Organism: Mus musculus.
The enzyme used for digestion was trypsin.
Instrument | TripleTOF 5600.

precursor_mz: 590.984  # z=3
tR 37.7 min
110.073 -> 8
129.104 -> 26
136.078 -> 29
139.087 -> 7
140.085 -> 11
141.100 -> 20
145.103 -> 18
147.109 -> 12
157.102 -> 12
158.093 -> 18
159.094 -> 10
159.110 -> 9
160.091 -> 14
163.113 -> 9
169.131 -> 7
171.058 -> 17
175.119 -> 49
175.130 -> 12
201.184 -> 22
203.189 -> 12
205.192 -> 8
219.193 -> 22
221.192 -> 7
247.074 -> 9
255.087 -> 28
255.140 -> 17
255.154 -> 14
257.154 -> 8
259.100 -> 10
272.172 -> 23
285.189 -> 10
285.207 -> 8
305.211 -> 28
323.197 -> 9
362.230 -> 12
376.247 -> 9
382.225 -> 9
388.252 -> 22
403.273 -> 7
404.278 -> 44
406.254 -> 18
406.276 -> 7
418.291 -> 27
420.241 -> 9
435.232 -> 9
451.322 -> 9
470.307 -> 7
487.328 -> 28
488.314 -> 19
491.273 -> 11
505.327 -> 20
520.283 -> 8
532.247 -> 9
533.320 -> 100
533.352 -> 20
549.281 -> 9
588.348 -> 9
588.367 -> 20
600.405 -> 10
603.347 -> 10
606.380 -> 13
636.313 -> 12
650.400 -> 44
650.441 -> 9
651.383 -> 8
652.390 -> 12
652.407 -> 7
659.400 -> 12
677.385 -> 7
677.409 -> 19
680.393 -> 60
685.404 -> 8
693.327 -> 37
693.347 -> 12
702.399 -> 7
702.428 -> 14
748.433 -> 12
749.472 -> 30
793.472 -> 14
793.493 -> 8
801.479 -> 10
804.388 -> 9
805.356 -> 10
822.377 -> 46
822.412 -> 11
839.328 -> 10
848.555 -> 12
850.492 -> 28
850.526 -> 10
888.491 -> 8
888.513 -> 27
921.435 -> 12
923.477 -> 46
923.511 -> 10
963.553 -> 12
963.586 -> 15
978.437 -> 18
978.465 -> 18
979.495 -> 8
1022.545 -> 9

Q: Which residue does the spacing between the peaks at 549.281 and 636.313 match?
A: That is a gap of 87.032, so it matches serine (S) (residue mass 87.032).

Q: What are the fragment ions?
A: {"y1+": 175.12, "y2+": 272.17, "y3+": 435.23, "y4+": 549.28, "y5+": 636.31, "y6+": 693.33, "y7+": 822.38, "y8+": 921.44, "y9+": 978.47, "b1+": 418.29, "b2+": 533.32, "b3+": 680.39, "b4+": 793.47, "b5+": 850.49, "y1-NH3+": 158.09, "y2-NH3+": 255.14, "y4-NH3+": 532.25, "y7-NH3+": 805.36, "a2+": 505.33, "a3+": 652.39, "immonium Y": 136.08, "tag ion": 305.21}

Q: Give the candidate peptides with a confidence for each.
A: (itraq8)-LDFIGVEGSNYPR
Estimated confidence: confident

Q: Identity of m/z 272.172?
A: m/z 272.172 is y2+: the last 2 residues (PR), charge 1+.